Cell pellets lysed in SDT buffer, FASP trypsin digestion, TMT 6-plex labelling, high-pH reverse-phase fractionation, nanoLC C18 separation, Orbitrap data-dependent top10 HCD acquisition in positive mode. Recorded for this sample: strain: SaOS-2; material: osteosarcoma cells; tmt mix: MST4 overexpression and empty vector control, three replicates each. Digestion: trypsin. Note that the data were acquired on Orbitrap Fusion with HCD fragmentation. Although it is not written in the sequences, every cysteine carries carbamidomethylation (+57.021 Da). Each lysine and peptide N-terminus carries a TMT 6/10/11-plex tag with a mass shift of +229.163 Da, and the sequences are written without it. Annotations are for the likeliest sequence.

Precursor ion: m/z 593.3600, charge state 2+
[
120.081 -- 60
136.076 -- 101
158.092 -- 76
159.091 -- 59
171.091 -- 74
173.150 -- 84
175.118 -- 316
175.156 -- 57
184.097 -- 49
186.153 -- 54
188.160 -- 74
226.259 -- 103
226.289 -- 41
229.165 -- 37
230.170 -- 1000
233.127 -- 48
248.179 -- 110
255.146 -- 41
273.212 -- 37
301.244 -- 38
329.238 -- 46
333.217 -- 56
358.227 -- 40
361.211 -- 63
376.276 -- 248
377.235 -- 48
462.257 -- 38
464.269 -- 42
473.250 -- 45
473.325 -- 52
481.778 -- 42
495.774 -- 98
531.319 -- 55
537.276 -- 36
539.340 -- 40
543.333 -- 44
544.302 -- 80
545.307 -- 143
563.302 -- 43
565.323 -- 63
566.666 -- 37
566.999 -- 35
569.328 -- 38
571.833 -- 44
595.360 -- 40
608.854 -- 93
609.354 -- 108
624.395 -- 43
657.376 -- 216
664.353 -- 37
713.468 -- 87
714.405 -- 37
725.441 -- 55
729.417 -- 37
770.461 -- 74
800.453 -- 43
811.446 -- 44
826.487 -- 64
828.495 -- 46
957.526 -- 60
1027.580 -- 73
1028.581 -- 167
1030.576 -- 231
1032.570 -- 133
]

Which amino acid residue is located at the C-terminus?
R, that is, arginine.

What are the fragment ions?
{"y1-NH3": 158.092, "y1": 175.118, "cleaved tag": 230.170, "b1": 358.227, "b2": 473.250, "b3": 544.302, "b4": 657.376, "y6": 713.468, "b5": 770.461, "y7": 828.495}

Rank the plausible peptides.
QDALILQR
How sure: 0.98

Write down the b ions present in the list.
b1, b2, b3, b4 and b5.

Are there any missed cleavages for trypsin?
Missed cleavages: none.

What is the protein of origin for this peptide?
tRNA-splicing endonuclease subunit Sen2 (TSEN2, Q8NCE0), residues 225 to 232.

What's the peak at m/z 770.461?
m/z 770.461 corresponds to b5, i.e. the first 5 residues (QDALI), charge 1+.